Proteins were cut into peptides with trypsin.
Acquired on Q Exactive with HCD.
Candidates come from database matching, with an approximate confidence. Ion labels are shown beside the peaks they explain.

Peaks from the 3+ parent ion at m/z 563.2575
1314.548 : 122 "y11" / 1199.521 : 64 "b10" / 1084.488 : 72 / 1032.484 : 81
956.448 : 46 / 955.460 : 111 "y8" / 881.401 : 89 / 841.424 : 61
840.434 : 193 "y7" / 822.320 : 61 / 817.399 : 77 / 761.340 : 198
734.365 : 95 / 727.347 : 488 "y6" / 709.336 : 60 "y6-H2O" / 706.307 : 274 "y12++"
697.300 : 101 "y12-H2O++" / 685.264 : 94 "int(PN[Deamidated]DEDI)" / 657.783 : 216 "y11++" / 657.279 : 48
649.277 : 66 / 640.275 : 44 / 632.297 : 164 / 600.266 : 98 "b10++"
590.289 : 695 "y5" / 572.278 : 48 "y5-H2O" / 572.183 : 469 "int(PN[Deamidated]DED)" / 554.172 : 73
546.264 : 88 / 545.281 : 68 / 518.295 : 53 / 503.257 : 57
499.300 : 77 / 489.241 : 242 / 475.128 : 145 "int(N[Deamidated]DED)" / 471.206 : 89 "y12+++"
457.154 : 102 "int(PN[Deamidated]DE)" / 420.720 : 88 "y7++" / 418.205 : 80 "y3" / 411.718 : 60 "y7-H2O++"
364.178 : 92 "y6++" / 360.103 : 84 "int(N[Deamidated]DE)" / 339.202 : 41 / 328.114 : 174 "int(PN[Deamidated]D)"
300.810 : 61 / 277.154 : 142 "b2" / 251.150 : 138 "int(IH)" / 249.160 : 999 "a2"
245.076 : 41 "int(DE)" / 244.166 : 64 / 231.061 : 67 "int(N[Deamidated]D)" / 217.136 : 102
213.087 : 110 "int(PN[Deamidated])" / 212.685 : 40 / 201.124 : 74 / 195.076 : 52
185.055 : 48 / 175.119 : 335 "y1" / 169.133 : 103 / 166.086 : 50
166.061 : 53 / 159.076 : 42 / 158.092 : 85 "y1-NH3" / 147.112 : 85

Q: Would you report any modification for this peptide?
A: Yes (deamidation on N4).

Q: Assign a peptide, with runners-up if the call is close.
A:
* LYPN[Deamidated]DEDIHTANER 99%